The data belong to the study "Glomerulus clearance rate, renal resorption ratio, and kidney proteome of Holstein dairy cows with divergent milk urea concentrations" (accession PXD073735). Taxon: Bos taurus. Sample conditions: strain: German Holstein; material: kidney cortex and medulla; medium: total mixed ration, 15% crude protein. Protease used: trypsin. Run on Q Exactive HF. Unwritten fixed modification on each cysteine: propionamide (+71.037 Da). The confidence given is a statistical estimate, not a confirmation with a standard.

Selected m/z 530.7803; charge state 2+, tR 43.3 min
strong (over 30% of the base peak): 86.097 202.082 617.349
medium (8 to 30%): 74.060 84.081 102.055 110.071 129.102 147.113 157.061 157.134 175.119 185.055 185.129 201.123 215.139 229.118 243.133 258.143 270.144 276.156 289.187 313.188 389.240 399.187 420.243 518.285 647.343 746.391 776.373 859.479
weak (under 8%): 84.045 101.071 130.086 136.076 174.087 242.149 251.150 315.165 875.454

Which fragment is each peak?
y1 147.113
y2 276.156
y3 389.240
y4 518.285
y5 617.349
y6 746.391
y7 859.479
b2 202.082
b3 315.165
y1-H2O 129.102
y1-NH3 130.086
y2-H2O 258.143
b2-NH3 185.055
a2 174.087
internal EV-CO 201.123
internal LE-CO 215.139
internal EV 229.118
internal LE 243.133
imm(E-H2O) 84.045
imm(K-NH3) 84.081
imm(L/I) 86.097
imm(E) 102.055

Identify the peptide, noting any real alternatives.
SNLEVEIEK [high, 99%]

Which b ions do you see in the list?
b2 and b3.

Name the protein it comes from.
CD2 associated protein (CD2AP, A0A3Q1ME19), residues 750 to 758.

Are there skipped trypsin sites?
No.

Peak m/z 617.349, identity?
m/z 617.349 is due to y5, that is, the last 5 residues (VEIEK), charge 1+.